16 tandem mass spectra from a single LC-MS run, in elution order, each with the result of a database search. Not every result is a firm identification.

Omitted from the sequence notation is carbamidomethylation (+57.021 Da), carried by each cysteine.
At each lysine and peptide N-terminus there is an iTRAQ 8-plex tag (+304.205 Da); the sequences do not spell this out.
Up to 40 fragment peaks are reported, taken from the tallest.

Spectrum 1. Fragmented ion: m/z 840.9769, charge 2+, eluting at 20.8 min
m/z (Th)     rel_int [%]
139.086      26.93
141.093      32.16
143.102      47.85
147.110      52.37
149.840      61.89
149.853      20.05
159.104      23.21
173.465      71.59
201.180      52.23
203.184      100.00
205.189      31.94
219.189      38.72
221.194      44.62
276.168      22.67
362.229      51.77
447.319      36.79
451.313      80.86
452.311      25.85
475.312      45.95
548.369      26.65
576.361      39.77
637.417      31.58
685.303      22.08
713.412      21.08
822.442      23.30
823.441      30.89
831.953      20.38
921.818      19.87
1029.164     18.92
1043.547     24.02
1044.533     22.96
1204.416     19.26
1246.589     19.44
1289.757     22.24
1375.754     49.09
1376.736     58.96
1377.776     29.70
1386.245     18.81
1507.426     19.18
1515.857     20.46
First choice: GLTHTNDSVK picked at isotope +1 (secure)
Ions assigned: {"451.313": "y1", "362.229": "b1", "475.312": "b2", "576.361": "b3", "447.319": "a2", "637.417": "y3", "548.369": "a3", "1043.547": "b7", "713.412": "b4", "831.953": "precursor-NH3^2"}

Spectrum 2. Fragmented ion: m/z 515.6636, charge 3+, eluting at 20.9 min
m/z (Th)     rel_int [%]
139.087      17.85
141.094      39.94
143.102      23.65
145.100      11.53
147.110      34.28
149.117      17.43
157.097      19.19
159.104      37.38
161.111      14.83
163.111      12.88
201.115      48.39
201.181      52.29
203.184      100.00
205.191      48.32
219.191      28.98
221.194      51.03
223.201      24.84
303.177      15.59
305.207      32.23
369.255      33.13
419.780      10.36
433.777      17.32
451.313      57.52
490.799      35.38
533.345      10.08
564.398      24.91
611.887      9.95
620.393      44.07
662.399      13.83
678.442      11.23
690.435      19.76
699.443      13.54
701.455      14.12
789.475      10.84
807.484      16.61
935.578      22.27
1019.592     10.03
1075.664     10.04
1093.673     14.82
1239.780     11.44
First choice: unknown

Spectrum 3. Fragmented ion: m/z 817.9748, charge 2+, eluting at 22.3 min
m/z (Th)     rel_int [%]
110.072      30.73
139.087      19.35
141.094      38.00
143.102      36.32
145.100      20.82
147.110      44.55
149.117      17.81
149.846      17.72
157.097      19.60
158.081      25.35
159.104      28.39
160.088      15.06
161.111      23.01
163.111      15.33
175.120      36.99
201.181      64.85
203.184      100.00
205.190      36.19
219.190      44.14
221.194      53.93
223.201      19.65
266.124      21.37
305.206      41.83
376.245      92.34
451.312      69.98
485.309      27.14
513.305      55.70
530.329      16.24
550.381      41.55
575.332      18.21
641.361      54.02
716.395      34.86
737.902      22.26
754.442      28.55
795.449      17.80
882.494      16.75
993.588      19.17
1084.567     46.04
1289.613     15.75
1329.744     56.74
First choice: AHQLQSDVK picked at isotope +1 (secure)
Ions assigned: {"376.245": "b1", "451.312": "y1", "513.305": "b2", "641.361": "b3", "1084.567": "b7", "550.381": "y2", "110.072": "Imm-H", "754.442": "b4", "485.309": "a2", "993.588": "y6", "882.494": "b5"}

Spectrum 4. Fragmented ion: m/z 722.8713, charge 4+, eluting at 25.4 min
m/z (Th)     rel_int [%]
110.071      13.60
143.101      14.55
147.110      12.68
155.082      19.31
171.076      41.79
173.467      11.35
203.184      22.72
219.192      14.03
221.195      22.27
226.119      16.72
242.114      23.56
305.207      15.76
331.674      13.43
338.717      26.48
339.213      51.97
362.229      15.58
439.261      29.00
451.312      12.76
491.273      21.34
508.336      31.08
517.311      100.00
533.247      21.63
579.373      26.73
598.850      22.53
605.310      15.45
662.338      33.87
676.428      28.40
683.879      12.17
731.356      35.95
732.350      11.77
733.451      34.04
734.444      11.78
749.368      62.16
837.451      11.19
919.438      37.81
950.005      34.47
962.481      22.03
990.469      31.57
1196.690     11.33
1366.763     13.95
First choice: GENGSP(ox)GAPGAP(ox)GHP(ox)GPP(ox)GPVGPAGK (uncertain) / GENGSP(ox)GAP(ox)GAPGHP(ox)GPP(ox)GPVGPAGK (outside chance)
The fragments leave the site open.
Ions assigned (top candidate): {"749.368": "b5", "171.076": "internal P(ox)G", "919.438": "b7", "731.356": "b5-H2O", "950.005": "y18^2", "733.451": "y5", "662.338": "b4", "990.469": "b8", "508.336": "y2", "676.428": "y4", "579.373": "y3", "338.717": "y4^2", "242.114": "internal P(ox)GA", "598.850": "y10^2", "962.481": "a8", "533.247": "internal PGAP(ox)GH", "491.273": "b2", "155.082": "internal PG", "226.119": "internal GAP", "362.229": "b1", "605.310": "b3", "1366.763": "y12", "110.071": "Imm-H", "451.312": "y1", "683.879": "y12^2", "732.350": "b5-NH3", "1196.690": "y10", "837.451": "y15^2"}

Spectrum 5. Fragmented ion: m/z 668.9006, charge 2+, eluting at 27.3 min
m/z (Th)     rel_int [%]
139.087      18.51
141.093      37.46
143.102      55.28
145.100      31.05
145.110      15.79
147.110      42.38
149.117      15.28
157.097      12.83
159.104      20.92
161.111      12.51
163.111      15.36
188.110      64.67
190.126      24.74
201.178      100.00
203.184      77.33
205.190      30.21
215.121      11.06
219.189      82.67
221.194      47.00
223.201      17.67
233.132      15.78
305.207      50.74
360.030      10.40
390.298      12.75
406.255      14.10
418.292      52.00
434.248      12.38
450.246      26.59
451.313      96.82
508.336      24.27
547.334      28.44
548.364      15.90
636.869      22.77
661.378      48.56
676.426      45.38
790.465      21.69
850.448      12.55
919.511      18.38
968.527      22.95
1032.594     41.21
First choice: IENPAGK (secure)
Ions assigned: {"451.313": "y1", "418.292": "b1", "305.207": "whole tag", "661.378": "b3", "676.426": "y4", "547.334": "b2", "508.336": "y2", "790.465": "y5", "919.511": "y6", "390.298": "a1"}

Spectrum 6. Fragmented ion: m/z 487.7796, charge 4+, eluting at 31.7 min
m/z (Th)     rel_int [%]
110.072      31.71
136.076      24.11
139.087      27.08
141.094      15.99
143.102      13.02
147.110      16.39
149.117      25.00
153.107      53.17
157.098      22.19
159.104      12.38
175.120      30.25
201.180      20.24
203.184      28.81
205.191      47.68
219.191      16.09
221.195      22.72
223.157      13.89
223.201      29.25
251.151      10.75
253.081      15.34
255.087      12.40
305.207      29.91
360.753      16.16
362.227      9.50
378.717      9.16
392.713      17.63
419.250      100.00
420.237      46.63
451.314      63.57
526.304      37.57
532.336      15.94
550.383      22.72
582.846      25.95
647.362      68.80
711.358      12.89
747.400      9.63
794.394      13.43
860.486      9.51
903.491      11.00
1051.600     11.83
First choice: NIDHLSEDKLR (secure)
Ions assigned: {"419.250": "b1", "647.362": "b3", "526.304": "y6^2", "110.072": "Imm-H", "175.120": "y1", "582.846": "y7^2", "392.713": "b4^2", "360.753": "y3^2", "532.336": "b2", "1051.600": "y6"}

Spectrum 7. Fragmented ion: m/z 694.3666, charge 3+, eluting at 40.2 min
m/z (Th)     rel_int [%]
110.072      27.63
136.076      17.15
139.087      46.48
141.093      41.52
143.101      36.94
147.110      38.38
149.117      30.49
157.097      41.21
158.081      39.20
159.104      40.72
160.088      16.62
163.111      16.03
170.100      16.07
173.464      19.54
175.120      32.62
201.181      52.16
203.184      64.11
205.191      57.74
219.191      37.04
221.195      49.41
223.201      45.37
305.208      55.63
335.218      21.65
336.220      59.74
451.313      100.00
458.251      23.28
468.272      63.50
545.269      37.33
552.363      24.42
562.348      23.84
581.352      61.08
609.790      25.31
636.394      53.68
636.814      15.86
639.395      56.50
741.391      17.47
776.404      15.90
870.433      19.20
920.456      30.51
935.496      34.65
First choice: YICENQDTISTK picked at isotope +1 (secure)
Ions assigned: {"451.313": "y1", "468.272": "b1", "581.352": "b2", "639.395": "y3", "552.363": "y2", "870.433": "b4", "741.391": "b3", "136.076": "Imm-Y"}

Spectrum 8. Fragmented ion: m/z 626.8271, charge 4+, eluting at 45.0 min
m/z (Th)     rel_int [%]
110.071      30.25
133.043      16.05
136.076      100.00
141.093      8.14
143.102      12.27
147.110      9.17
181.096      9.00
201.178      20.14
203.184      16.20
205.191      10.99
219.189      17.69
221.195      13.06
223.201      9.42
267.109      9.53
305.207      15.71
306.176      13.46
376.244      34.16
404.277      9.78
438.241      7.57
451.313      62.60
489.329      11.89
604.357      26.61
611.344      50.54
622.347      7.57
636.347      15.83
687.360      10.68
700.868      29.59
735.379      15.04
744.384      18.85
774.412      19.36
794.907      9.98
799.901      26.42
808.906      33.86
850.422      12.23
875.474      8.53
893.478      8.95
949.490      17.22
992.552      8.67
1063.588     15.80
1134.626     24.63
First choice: ALDSTTVAAHESEIYCK picked at isotope +1 (secure)
Ions assigned: {"136.076": "Imm-Y", "451.313": "y1", "611.344": "y2", "376.244": "b1", "808.906": "b13^2", "110.071": "Imm-H", "700.868": "b11^2", "604.357": "b3", "799.901": "b13-H2O^2", "1134.626": "b9", "774.412": "y3", "744.384": "b12^2", "133.043": "Imm-C(cam)", "636.347": "b10^2", "1063.588": "b8", "735.379": "b12-H2O^2", "306.176": "y2^2", "489.329": "b2", "267.109": "internal HE", "893.478": "b6", "992.552": "b7", "875.474": "b6-H2O"}

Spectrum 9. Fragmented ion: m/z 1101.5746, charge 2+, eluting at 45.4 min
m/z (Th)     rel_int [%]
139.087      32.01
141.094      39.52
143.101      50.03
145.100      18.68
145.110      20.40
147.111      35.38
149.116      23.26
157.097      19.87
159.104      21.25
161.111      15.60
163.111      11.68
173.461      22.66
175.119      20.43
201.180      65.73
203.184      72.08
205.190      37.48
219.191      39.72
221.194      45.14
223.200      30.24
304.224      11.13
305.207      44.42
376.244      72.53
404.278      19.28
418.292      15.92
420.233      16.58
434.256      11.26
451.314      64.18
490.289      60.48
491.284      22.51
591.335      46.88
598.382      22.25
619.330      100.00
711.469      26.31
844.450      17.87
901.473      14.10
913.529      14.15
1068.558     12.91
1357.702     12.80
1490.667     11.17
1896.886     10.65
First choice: ANEPQGMQQSDLFK picked at isotope +1 (secure)
Ions assigned: {"619.330": "b3", "376.244": "b1", "451.314": "y1", "490.289": "b2", "591.335": "a3", "711.469": "y3", "598.382": "y2", "844.450": "b5", "913.529": "y5", "901.473": "b6", "1357.702": "y9", "1490.667": "b11"}

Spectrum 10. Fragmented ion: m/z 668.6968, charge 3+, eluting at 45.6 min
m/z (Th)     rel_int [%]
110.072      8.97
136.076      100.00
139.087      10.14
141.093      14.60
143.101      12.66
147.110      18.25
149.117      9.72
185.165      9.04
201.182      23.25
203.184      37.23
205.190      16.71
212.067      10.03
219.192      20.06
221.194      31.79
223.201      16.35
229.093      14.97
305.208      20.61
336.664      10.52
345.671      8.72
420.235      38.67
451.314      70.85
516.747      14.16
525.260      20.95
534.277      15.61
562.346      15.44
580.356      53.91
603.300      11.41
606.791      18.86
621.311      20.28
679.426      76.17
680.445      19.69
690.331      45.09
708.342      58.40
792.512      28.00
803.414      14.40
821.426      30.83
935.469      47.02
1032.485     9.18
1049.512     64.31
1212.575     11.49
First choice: DGGSSINNYIVEK (secure)
Ions assigned: {"136.076": "Imm-Y", "679.426": "y3", "451.314": "y1", "1049.512": "b8", "708.342": "b5", "580.356": "y2", "935.469": "b7", "690.331": "b5-H2O", "420.235": "b1", "821.426": "b6", "792.512": "y4", "621.311": "b4", "534.277": "b3", "562.346": "y2-H2O", "229.093": "internal NN", "803.414": "b6-H2O", "1212.575": "b9", "603.300": "b4-H2O", "1032.485": "b8-NH3"}

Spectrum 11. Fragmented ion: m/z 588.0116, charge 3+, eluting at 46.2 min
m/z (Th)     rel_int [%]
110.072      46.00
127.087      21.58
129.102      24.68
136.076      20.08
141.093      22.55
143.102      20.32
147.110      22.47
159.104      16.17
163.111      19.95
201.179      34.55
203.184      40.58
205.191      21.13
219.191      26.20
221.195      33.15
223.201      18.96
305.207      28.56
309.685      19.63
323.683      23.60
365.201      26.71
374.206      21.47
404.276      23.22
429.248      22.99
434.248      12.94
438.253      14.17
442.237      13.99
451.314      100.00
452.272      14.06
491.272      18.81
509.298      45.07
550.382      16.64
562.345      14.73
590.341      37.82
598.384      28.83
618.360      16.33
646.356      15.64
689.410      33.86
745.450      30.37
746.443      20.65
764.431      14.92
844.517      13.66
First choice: unidentified

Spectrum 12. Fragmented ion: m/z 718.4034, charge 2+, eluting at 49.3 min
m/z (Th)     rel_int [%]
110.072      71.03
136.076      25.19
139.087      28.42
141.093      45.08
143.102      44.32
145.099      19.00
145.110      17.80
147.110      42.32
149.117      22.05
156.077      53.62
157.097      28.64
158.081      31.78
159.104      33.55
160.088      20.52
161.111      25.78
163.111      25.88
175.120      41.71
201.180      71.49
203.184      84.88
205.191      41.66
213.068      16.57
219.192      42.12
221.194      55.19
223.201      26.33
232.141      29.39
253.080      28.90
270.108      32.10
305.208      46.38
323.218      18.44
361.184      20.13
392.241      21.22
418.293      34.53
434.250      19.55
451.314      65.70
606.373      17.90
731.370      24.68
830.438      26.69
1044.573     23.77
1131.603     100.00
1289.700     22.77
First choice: STIVAAVEEGR (probable)
Ions assigned: {"175.120": "y1", "232.141": "y2", "830.438": "y8", "731.370": "y7", "1044.573": "y10", "361.184": "y3", "606.373": "b3"}

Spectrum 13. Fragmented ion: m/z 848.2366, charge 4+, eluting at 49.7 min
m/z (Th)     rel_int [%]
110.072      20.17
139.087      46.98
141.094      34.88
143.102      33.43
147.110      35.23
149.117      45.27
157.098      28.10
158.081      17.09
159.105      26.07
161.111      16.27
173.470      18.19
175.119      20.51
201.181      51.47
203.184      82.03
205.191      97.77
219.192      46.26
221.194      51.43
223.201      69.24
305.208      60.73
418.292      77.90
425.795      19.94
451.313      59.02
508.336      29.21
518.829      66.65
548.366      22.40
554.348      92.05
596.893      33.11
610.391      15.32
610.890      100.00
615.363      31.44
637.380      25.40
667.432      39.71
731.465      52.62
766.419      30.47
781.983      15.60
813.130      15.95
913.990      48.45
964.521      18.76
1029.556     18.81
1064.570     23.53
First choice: LKGEALLQTPECEIKEEGK picked at isotope +1 (secure)
Ions assigned: {"610.890": "b6^2", "554.348": "b5^2", "418.292": "b1", "518.829": "b4^2", "305.208": "whole tag", "451.313": "y1", "731.465": "b8^2", "913.990": "y10^2", "667.432": "b7^2", "766.419": "y4", "508.336": "y2", "637.380": "y3", "425.795": "b2^2", "964.521": "y11^2", "781.983": "b9^2"}

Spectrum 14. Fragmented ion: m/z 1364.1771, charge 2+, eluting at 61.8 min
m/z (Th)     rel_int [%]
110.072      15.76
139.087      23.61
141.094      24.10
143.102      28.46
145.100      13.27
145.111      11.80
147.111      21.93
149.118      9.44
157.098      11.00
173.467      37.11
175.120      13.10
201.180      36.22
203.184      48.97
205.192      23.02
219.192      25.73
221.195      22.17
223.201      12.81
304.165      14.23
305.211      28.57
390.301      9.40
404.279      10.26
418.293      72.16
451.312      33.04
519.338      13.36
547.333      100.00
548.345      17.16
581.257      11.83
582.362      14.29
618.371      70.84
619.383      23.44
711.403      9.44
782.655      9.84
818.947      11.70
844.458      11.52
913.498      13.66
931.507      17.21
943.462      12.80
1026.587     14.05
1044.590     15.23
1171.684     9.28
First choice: LEAPESIWHEQMEMEMK picked at isotope +1 (secure)
Ions assigned: {"547.333": "b2", "418.293": "b1", "618.371": "b3", "451.312": "y1", "305.211": "whole tag", "931.507": "b6", "110.072": "Imm-H", "1044.590": "b7", "582.362": "y2", "1026.587": "b7-H2O", "913.498": "b6-H2O", "519.338": "a2", "844.458": "b5", "711.403": "y3", "390.301": "a1"}

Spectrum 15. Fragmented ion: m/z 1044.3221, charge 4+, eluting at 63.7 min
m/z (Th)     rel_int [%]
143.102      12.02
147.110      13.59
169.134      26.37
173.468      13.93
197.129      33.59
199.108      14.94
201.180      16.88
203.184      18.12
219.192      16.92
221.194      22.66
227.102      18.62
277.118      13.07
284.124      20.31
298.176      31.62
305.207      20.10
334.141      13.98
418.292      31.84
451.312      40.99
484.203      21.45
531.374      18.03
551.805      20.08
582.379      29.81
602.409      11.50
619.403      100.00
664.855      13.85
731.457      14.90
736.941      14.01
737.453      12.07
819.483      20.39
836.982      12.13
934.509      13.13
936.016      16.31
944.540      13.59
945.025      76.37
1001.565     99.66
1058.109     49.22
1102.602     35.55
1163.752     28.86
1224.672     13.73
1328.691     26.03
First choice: LLAEKPPDEASELIFEGVPVTPEPADAEPAK picked at isotope +2 (secure)
Ions assigned: {"619.403": "y3", "1001.565": "b13^2", "945.025": "b12^2", "1058.109": "b14^2", "451.312": "y1", "1102.602": "y8", "197.129": "internal VP", "418.292": "b1", "298.176": "internal PVT", "582.379": "b5^2", "1163.752": "b5", "169.134": "internal VP-CO", "1328.691": "y10", "484.203": "internal PADAE", "819.483": "y5", "284.124": "internal PAD", "551.805": "y8^2", "227.102": "internal PE", "531.374": "b2", "936.016": "b12-H2O^2", "199.108": "internal TP", "731.457": "b4", "736.941": "b8^2", "664.855": "y10^2", "1224.672": "b17^2", "934.509": "y6", "277.118": "internal FE", "836.982": "b10^2", "602.409": "b3"}

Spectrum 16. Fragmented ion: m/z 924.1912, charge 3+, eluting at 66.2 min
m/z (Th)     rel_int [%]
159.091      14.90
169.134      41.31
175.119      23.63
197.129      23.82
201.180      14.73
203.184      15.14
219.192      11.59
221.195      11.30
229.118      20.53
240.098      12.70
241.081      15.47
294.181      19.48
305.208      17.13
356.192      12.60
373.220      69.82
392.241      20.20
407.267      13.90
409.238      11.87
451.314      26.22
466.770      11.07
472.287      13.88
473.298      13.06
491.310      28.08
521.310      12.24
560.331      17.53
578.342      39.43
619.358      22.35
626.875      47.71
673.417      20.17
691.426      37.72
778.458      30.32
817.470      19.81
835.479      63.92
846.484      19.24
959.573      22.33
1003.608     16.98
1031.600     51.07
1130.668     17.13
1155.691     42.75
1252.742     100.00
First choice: SVSISGPVVEEQPPVLNIFVPTR picked at isotope +2 (secure)
Ions assigned: {"1252.742": "y11", "373.220": "y3", "835.479": "b6", "1031.600": "b8", "626.875": "y11^2", "1155.691": "y10", "169.134": "internal PV-CO", "578.342": "b3", "691.426": "b4", "778.458": "b5", "491.310": "b2", "197.129": "internal PV", "175.119": "y1", "619.358": "y5", "959.573": "y8", "229.118": "internal VE", "392.241": "b1", "673.417": "b4-H2O", "817.470": "b6-H2O", "294.181": "internal PPV", "846.484": "y7", "560.331": "b3-H2O", "1130.668": "b9", "1003.608": "a8", "407.267": "internal PPVL", "472.287": "y4", "473.298": "b2-H2O", "356.192": "y3-NH3", "521.310": "y9-NH3^2"}

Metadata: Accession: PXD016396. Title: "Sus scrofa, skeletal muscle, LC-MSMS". Sample species: Sus scrofa domesticus. Weaned piglets were fed a control diet (1.31% lysine), a lysine-deficient diet (0.83%), or a lysine-deficient diet followed by rescue with the control level, to test whether satellite cells and the mTORC1 pathway mediate lysine-driven muscle growth. Longissimus dorsi muscle from day 28 was analysed by 8-plex iTRAQ proteomics, with the three diet groups multiplexed in each run. The sample: run type: fraction series; strain: Duroc x Landrace x Large White crossbred; material: longissimus dorsi skeletal muscle; multiplexed diets: control (1.31% lysine), lysine deficiency (0.83% lysine), lysine rescue, pooled reference; fraction: 10. enzyme=trypsin. Note that the data were acquired on Orbitrap Fusion with HCD fragmentation.